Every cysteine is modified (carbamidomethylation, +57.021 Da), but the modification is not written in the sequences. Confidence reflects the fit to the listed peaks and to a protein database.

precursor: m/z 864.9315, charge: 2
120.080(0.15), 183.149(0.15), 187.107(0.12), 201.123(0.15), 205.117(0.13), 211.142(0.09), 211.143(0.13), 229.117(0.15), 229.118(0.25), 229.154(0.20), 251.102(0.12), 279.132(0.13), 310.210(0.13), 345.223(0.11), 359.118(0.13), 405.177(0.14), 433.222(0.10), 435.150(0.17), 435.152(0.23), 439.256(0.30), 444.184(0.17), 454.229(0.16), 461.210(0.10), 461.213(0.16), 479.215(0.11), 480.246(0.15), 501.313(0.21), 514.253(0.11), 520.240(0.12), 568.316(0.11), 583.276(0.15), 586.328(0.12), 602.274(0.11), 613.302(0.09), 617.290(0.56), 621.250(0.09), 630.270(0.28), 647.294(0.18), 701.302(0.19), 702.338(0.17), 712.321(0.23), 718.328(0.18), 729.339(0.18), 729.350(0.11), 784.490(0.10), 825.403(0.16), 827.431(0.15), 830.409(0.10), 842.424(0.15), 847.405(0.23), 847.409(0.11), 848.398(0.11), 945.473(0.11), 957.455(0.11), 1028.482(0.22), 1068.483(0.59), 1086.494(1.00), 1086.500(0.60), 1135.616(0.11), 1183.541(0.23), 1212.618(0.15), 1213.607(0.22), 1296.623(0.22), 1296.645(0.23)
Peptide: QVGDTVELDEPIVEVS
Est. probability: 0.90
Mods: none
Precursor mass error: +1.1 ppm
Cleavages seen: 7 of 15
Precursor neutral mass: 1727.848 Da
Assignments:
187.107  y2-H2O
205.117  y2
310.210  int. PIV
433.222  y4
439.256  int. EPIV
583.276  b6-NH3
712.321  b7-NH3
729.339  b7
825.403  b8-NH3
842.424  b8
957.455  b9
1068.483  b10-H2O
1086.494  b10
1183.541  b11
1296.623  b12

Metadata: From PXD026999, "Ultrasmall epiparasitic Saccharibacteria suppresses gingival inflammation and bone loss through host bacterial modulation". Material from Schaalia odontolytica was analysed. The proteins were cleaved with trypsin. The spectra were recorded on Orbitrap Fusion.